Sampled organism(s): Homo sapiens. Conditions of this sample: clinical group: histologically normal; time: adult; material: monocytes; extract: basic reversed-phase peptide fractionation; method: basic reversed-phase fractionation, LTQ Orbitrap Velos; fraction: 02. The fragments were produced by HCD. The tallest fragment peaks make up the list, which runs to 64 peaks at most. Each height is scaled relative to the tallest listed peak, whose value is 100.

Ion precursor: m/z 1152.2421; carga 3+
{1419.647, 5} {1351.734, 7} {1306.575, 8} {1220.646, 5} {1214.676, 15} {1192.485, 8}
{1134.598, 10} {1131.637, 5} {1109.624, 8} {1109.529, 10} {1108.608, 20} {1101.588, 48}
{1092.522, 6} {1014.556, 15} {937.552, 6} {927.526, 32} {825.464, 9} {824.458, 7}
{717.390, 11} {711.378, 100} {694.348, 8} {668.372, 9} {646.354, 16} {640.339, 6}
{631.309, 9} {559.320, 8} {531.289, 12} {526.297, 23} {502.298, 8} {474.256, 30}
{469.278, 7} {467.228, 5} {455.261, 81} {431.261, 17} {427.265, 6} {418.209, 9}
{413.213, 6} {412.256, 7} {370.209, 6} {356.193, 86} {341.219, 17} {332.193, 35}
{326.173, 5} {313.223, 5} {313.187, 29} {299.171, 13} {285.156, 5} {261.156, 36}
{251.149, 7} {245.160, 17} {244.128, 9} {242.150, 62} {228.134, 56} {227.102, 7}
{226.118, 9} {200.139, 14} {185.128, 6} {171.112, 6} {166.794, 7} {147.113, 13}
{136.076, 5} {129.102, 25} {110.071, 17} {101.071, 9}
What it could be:
#1 (carb)-ALQVANAIIGHYDC(cam)TYGGGVHLSSPLASGAVANK: 99%
Modifications: carbamylation on the N-terminus and carbamidomethylation on C14
Theoretical neutral mass: 3453.7099 Da
Matched intensity: 77%
Protein's organism: Homo sapiens
Measured neutral mass: 3453.704 Da
Residues the ladder does not order: A1-L2, G10-V20, P25-L26
Ion assignments: 101.07 -> Imm-Q, 110.07 -> Imm-H, 129.10 -> y1-H2O, 136.08 -> Imm-Y, 147.11 -> y1, 171.11 -> int(VA), 185.13 -> int(AI), 200.14 -> a2, 228.13 -> b2, 242.15 -> int(LQ), 244.13 -> y2-NH3, 251.15 -> int(HL), 261.16 -> y2, 285.16 -> int(VAN), 299.17 -> int(QVA), 332.19 -> y3, 341.22 -> int(LQV), 356.19 -> b3, 370.21 -> int(ANAI), 412.26 -> int(LQVA), 413.21 -> int(QVAN), 427.27 -> a4, 431.26 -> y4, 455.26 -> b4, 502.30 -> y5, 526.30 -> b5, 559.32 -> y6, 640.34 -> b6, 646.35 -> y7, 694.35 -> b7-NH3, 711.38 -> b7, 717.39 -> y8, 824.46 -> b8, 927.53 -> y10, 937.55 -> b9, 1014.56 -> y11, 1101.59 -> y12, 1214.68 -> y13, 1351.73 -> y14